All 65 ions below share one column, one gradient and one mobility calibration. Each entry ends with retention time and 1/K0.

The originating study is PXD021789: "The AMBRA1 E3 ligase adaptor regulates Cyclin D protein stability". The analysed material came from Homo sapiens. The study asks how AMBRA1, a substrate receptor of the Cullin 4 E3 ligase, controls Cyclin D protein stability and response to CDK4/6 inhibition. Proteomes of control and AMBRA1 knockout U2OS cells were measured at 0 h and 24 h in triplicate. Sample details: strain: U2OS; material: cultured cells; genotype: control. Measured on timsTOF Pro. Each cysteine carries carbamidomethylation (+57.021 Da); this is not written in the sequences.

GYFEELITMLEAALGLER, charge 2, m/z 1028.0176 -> 1/K0 1.197, RT 47.2 min
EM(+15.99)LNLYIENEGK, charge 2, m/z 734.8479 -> 1/K0 1.005, RT 18.4 min
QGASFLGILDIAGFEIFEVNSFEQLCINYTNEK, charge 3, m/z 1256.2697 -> 1/K0 1.170, RT 47.0 min
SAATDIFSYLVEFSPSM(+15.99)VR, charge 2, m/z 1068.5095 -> 1/K0 1.216, RT 38.6 min
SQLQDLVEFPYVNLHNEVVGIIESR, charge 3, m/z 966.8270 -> 1/K0 1.053, RT 37.6 min
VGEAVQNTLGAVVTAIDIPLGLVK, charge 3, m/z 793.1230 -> 1/K0 1.069, RT 42.6 min
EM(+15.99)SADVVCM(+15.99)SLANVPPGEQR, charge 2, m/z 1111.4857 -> 1/K0 1.206, RT 18.3 min
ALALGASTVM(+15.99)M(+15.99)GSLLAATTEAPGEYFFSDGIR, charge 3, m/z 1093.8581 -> 1/K0 1.246, RT 35.3 min
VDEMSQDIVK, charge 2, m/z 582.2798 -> 1/K0 0.906, RT 11.9 min
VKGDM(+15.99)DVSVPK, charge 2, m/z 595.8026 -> 1/K0 0.909, RT 6.2 min
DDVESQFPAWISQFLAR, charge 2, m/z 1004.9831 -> 1/K0 1.155, RT 40.0 min
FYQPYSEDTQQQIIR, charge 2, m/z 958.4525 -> 1/K0 1.134, RT 18.7 min
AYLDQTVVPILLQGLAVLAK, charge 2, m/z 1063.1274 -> 1/K0 1.262, RT 46.9 min
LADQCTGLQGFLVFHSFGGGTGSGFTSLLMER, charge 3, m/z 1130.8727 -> 1/K0 1.126, RT 37.4 min
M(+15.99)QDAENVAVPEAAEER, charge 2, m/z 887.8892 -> 1/K0 1.072, RT 12.8 min
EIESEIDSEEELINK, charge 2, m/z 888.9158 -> 1/K0 1.100, RT 20.0 min
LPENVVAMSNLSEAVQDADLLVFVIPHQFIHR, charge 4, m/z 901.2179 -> 1/K0 1.079, RT 44.7 min
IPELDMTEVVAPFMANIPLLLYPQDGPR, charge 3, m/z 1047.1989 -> 1/K0 1.087, RT 46.6 min
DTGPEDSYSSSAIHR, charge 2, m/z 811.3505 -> 1/K0 1.068, RT 9.2 min
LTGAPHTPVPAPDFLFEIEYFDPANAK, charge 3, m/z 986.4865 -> 1/K0 1.076, RT 36.6 min
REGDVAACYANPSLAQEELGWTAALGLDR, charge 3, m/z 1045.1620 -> 1/K0 1.068, RT 31.8 min
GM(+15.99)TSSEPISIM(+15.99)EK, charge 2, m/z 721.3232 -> 1/K0 0.983, RT 11.2 min
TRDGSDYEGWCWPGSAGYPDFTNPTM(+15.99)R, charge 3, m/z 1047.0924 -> 1/K0 1.028, RT 25.8 min
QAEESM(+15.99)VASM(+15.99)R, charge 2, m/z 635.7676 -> 1/K0 0.903, RT 1.5 min
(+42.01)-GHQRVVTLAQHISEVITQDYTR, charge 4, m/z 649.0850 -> 1/K0 0.924, RT 30.1 min
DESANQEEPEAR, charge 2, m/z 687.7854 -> 1/K0 0.933, RT 0.6 min
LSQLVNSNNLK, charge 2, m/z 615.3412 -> 1/K0 0.938, RT 12.8 min
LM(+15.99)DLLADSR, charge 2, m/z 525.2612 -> 1/K0 0.881, RT 14.6 min
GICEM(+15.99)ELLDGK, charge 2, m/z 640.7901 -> 1/K0 0.943, RT 16.1 min
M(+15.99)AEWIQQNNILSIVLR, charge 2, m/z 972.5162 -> 1/K0 1.144, RT 35.3 min
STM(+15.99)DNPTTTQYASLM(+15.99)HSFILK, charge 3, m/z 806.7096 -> 1/K0 1.029, RT 22.3 min
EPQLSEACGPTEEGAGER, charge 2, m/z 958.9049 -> 1/K0 1.093, RT 11.5 min
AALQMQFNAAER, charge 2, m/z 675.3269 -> 1/K0 0.979, RT 17.1 min
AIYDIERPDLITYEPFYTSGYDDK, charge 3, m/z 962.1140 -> 1/K0 1.022, RT 28.7 min
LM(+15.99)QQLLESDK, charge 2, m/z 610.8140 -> 1/K0 0.948, RT 11.0 min
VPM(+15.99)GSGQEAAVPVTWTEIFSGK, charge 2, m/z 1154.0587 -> 1/K0 1.253, RT 31.1 min
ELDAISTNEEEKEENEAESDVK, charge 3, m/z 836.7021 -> 1/K0 0.999, RT 15.4 min
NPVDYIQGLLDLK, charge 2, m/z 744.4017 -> 1/K0 1.031, RT 34.6 min
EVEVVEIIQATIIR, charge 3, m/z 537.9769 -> 1/K0 0.856, RT 36.2 min
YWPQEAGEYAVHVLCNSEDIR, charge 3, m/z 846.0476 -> 1/K0 0.987, RT 28.7 min
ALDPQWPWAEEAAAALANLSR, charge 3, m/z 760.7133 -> 1/K0 1.012, RT 40.8 min
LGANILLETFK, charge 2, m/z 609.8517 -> 1/K0 0.929, RT 27.3 min
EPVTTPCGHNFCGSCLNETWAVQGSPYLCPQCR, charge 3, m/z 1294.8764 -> 1/K0 1.142, RT 24.2 min
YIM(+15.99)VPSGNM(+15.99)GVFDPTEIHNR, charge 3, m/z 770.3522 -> 1/K0 0.920, RT 21.1 min
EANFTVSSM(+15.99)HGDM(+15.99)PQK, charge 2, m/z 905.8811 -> 1/K0 1.130, RT 8.1 min
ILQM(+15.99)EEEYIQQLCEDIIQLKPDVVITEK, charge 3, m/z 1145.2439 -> 1/K0 1.144, RT 38.8 min
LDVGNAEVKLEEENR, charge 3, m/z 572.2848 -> 1/K0 0.865, RT 16.1 min
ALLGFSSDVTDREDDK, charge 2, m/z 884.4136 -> 1/K0 1.139, RT 18.4 min
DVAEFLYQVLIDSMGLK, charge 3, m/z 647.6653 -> 1/K0 0.907, RT 47.1 min
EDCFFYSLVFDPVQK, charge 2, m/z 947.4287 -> 1/K0 1.152, RT 33.4 min
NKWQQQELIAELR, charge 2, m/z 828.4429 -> 1/K0 1.101, RT 23.7 min
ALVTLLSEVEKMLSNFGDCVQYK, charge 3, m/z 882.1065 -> 1/K0 1.015, RT 29.8 min
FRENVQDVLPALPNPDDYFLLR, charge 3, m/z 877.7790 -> 1/K0 0.990, RT 33.9 min
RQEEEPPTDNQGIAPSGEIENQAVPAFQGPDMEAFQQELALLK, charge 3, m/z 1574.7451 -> 1/K0 1.256, RT 35.1 min
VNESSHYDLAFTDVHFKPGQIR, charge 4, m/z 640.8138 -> 1/K0 0.917, RT 20.9 min
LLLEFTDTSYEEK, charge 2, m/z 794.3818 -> 1/K0 1.069, RT 23.5 min
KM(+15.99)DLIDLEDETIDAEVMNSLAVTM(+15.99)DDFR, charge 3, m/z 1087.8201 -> 1/K0 1.106, RT 36.9 min
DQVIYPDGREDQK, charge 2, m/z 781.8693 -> 1/K0 1.008, RT 8.5 min
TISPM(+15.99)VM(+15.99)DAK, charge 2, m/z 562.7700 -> 1/K0 0.880, RT 7.4 min
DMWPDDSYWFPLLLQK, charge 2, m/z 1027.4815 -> 1/K0 1.198, RT 39.8 min
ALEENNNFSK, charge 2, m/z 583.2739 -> 1/K0 0.894, RT 6.2 min
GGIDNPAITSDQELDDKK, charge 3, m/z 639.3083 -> 1/K0 0.905, RT 13.5 min
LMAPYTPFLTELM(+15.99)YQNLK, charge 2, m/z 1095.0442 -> 1/K0 1.248, RT 34.0 min
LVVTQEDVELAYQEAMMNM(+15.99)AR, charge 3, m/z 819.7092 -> 1/K0 1.060, RT 30.0 min
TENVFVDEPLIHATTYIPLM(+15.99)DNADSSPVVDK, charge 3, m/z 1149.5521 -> 1/K0 1.139, RT 30.2 min